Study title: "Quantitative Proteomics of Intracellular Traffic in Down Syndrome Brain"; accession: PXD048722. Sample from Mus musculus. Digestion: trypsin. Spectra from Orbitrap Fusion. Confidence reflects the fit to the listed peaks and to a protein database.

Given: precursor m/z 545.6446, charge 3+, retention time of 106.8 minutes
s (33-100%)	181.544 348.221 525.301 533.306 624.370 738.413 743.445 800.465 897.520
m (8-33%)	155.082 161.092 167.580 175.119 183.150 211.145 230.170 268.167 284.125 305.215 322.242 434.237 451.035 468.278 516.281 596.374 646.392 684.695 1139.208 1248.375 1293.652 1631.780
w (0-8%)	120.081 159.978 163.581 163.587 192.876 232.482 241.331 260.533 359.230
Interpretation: (tmtpro)-YGVNPGPIVGTTR 99%
Calculated monoisotopic mass: 1633.9112 Da; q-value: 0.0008; From protein: Lamina-associated polypeptide 2, isoforms alpha/zeta (Tmpo, Q61033); Neutral mass: 1633.912 Da
Annotated peaks:
y1 175.119
y4 434.237
y5 533.306
y6 646.392
y7 743.445
y8 800.465
y9 897.520
b1 468.278
b2 525.301
b3 624.370
b4 738.413
y5-NH3 516.281
a3 596.374
int. PG 155.082
int. PI-CO 183.150
int. PI 211.145
int. GPI 268.167
cleaved tag 305.215